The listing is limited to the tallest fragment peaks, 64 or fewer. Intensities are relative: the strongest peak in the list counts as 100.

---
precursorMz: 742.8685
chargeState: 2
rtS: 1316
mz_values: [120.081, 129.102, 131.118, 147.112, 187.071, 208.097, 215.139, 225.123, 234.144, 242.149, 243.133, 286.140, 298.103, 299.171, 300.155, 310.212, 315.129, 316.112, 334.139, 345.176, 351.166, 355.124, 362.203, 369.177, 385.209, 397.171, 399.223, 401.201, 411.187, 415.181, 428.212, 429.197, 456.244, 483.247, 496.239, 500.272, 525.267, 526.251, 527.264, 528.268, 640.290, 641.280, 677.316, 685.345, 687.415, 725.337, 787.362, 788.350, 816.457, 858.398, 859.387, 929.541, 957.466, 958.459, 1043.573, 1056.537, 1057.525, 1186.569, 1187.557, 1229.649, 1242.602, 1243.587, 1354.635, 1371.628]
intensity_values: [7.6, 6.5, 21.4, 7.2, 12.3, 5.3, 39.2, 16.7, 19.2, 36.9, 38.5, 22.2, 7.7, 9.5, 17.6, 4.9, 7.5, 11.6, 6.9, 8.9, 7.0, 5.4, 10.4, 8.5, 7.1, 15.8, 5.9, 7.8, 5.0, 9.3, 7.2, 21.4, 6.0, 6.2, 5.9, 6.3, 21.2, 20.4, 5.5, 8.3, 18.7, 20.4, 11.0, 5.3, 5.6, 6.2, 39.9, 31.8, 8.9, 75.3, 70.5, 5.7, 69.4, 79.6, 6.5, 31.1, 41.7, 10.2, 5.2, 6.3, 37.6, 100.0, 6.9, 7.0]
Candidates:
1. LQ[+0.9840]GEVVAFDYQSK [0.99]
Theoretical neutral mass: 1483.7195 Da
Precursor error: +2.0 ppm
Cleavages seen: 11 of 12
Taxon: Homo sapiens
Precursor neutral mass: 1483.722 Da
Residues the ladder does not order: L1-Q2
Fragment matches: {"120.081": "immonium F", "129.102": "y1-H2O", "147.112": "y1", "187.071": "int Q[+0.9840]G", "215.139": "a2", "225.123": "b2-H2O", "234.144": "y2", "243.133": "b2", "286.140": "int GEV", "298.103": "int Q[+0.9840]GE-H2O", "300.155": "b3", "316.112": "int Q[+0.9840]GE", "334.139": "int AFD", "345.176": "y3-NH3", "362.203": "y3", "385.209": "int GEVV", "399.223": "int EVVA", "401.201": "a4", "411.187": "b4-H2O", "415.181": "int Q[+0.9840]GEV", "429.197": "b4", "500.272": "a5", "525.267": "y4", "528.268": "b5", "640.290": "y5", "677.316": "y12-H2O 2+", "787.362": "y6", "858.398": "y7", "957.466": "y8", "1056.537": "y9", "1242.602": "y11"}

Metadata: The sample was prepared from Homo sapiens. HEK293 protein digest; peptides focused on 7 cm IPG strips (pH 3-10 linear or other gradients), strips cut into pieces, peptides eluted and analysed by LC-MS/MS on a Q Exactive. The sample: run type: fraction series; strain: HEK293; material: cells; fraction: 07. The digest was prepared with trypsin. Fragmentation mode: HCD.